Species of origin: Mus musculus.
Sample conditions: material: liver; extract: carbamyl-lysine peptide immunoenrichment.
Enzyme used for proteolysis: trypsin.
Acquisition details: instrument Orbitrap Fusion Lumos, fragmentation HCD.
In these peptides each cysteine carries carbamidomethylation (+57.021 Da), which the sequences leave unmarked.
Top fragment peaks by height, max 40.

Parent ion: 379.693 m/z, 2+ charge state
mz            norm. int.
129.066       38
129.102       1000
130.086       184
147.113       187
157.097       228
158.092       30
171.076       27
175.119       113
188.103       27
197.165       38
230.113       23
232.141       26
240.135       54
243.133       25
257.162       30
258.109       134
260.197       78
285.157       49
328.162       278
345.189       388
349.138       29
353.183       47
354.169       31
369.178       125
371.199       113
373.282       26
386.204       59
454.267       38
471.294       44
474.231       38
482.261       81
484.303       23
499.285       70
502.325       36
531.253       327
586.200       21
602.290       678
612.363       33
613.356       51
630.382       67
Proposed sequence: VQGPDSR 80%; none of these 20%
Assignments: 158.092 -> y1-NH3; 175.119 -> y1; 257.162 -> a3; 285.157 -> b3; 474.231 -> y4; 531.253 -> y5